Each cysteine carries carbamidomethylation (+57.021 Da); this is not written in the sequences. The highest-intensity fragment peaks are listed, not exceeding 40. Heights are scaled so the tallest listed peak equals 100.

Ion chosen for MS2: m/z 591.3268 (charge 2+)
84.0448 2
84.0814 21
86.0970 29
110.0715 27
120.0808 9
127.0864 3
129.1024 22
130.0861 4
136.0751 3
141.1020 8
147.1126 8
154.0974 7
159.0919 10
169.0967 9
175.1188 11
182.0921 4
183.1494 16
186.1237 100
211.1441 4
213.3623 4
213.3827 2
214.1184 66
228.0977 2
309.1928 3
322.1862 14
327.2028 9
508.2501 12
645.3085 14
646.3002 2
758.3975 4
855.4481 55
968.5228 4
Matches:
#1 NVLPIHGEFR: confident, 99%
Chemical formula: C54H84N16O14
Calculated mass: 1180.6353 Da
Neutral mass: 1180.639 Da
Peak identities:
m/z 84.0448: immonium E-H2O
m/z 86.0970: immonium L/I
m/z 110.0715: immonium H
m/z 120.0808: immonium F
m/z 175.1188: y1+
m/z 183.1494: internal-LP-CO
m/z 186.1237: a2+
m/z 211.1441: internal-LP
m/z 214.1184: b2+
m/z 309.1928: b3-H2O+
m/z 322.1862: y2+
m/z 327.2028: b3+
m/z 508.2501: y4+
m/z 645.3085: y5+
m/z 758.3975: y6+
m/z 855.4481: y7+
m/z 968.5228: y8+

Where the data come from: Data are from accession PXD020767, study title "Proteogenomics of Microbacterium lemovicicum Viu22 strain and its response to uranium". Species sampled: Microbacterium sp. LEw-1055. Recorded for this sample: strain: Viu22. The enzyme used for digestion was trypsin. Spectrometer: Q Exactive HF.